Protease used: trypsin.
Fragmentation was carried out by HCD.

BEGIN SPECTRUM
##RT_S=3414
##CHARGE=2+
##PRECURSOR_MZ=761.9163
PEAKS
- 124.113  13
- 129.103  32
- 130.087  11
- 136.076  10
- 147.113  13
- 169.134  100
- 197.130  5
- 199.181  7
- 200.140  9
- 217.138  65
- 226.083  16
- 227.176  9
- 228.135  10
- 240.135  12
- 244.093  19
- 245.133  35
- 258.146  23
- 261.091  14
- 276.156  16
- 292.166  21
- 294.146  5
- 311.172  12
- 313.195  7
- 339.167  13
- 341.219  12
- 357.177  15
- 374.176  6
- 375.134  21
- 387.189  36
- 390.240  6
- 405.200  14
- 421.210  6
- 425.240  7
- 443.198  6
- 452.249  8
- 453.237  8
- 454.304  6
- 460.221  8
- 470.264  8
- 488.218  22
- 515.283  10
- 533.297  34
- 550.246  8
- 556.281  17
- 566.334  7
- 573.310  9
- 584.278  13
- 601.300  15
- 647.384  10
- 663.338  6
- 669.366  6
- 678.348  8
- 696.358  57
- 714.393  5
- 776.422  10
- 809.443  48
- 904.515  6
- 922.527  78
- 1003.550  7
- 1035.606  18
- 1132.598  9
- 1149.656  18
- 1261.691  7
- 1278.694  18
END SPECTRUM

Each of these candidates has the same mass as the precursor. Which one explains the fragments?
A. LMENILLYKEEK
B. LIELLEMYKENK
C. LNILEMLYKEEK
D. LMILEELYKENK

A, that is, LMENILLYKEEK. Compare the matched b and y ions: 15 for A, 2 for B, 10 for C and 3 for D.

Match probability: 99%
Fragment assignments:
129.103 → y1-H2O
130.087 → y1-NH3
136.076 → imm. Y
147.113 → y1
199.181 → int(IL-CO)
200.140 → int(NI-CO)
217.138 → a2
226.083 → int(EN-H2O)
227.176 → int(IL)
228.135 → int(NI)
244.093 → int(EN)
245.133 → b2
258.146 → y2-H2O
261.091 → int(ME)
276.156 → y2
292.166 → int(YK)
339.167 → int(ENI-H2O)
341.219 → int(NIL)
357.177 → int(ENI)
374.176 → b3
375.134 → int(MEN)
387.189 → y3-H2O
390.240 → int(LLY)
405.200 → y3
421.210 → int(YKE)
454.304 → int(NILL)
460.221 → a4
470.264 → int(ENIL)
488.218 → b4
515.283 → y4-H2O
533.297 → y4
573.310 → a5
584.278 → b5-NH3
601.300 → b5
678.348 → y5-H2O
696.358 → y5
714.393 → b6
809.443 → y6
904.515 → y7-H2O
922.527 → y7
1035.606 → y8
1149.656 → y9
1278.694 → y10